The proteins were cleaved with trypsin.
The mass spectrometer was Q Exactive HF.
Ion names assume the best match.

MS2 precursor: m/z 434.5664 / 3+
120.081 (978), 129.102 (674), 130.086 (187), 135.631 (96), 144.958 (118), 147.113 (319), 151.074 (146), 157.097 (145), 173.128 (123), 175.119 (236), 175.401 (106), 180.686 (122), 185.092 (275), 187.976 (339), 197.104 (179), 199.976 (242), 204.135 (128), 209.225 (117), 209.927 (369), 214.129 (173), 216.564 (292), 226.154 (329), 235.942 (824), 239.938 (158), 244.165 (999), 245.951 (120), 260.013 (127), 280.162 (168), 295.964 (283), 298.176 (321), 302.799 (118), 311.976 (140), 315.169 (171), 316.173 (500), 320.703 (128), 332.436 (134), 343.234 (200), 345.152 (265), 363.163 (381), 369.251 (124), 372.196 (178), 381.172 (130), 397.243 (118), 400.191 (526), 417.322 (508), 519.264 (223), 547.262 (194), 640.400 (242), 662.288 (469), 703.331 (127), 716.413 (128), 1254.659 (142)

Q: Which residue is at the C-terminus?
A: K = lysine.

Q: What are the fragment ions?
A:
* 120.081 = imm. F
* 129.102 = y1-H2O
* 130.086 = y1-NH3
* 147.113 = y1
* 197.104 = b2-NH3
* 214.129 = b2
* 226.154 = y2-H2O
* 244.165 = y2
* 298.176 = int PSI
* 320.703 = y6++
* 343.234 = y3
* 372.196 = a4
* 397.243 = int PSIV
* 400.191 = b4
* 519.264 = a5
* 547.262 = b5
* 640.400 = y6
* 662.288 = b6

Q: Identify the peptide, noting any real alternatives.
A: GRGEFDPSIVPK
Conf.: 99%

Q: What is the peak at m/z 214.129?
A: m/z 214.129: b2, the first 2 residues (GR), charge 1+.